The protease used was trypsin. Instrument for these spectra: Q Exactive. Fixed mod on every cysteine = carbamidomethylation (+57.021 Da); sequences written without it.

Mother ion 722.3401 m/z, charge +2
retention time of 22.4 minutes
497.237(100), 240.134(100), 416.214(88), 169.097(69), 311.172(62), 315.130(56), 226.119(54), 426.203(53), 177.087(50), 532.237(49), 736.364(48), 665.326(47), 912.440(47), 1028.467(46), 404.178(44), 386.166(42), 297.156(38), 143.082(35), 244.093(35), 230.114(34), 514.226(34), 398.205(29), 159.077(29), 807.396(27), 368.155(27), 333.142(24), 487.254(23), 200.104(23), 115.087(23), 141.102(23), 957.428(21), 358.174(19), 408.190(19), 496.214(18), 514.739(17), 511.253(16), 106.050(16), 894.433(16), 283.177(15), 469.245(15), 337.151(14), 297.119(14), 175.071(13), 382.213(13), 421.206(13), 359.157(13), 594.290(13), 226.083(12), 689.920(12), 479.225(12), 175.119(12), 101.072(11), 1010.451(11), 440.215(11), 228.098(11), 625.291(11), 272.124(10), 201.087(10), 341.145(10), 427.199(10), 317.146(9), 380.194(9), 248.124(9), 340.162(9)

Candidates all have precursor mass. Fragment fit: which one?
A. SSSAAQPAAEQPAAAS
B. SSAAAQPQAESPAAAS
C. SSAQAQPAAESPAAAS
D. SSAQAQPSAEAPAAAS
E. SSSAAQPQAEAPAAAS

SSSAAQPQAEAPAAAS (E).

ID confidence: 0.99
Identified fragments: internal-PQAEA = 497.237 | internal-APA = 240.134 | y5 = 416.214 | internal-AP = 169.097 | internal-APAA = 311.172 | b4-18 = 315.130 | internal-QP = 226.119 | y2 = 177.087 | b6 = 532.237 | y10 = 912.440 | b11 = 1028.467 | b5 = 404.178 | b5-18 = 386.166 | internal-AQP = 297.156 | internal-AA = 143.082 | b3-18 = 244.093 | y3-18 = 230.114 | b6-18 = 514.226 | y5-18 = 398.205 | y2-18 = 159.077 | b4 = 333.142 | y6 = 487.254 | internal-AQ = 200.104 | internal-AA-28 = 115.087 | internal-AP-28 = 141.102 | b10 = 957.428 | internal-SAAQ = 358.174 | y1 = 106.050 | y10-18 = 894.433 | y6-18 = 469.245 | b2 = 175.071 | internal-PQAEAP = 594.290 | imm. Q = 101.072 | b11-18 = 1010.451 | internal-AEA = 272.124 | internal-AE = 201.087 | internal-SSAA = 317.146 | y3 = 248.124